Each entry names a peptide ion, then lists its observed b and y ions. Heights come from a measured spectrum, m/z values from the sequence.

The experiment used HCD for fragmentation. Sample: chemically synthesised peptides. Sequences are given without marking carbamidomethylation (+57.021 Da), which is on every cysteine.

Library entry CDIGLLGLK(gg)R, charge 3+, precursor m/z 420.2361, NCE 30
175.119 11 y1
265.674 16 y3^2+
276.065 24 b2
294.185 4 y4^2+
350.727 7 y5^2+
389.149 12 b3
407.269 1 y6^2+
417.257 22 y2
446.170 35 b4
530.341 36 y3
559.254 22 b5
587.362 100 y4
672.339 1 b6
700.446 15 y5
813.531 3 y6
870.552 4 y7

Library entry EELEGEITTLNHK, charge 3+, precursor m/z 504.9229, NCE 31
147.113 37 y1
259.092 19 b2
284.172 17 y2
306.677 6 y5^2+
357.201 15 y6^2+
372.177 4 b3
398.215 21 y3
413.743 17 y7^2+
478.264 3 y8^2+
506.775 72 y9^2+
511.299 26 y4
558.241 4 b5
571.296 53 y10^2+
612.346 53 y5
627.838 22 y11^2+
687.283 7 b6
713.394 100 y6
826.478 26 y7
1012.542 21 y9
1141.585 3 y10

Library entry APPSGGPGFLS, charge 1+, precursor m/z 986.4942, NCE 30
169.097 24 b2
467.225 25 b6
520.277 39 y5
577.298 12 y6
634.320 12 y7
768.367 35 b9
818.404 33 y9
881.452 38 b10
915.457 100 y10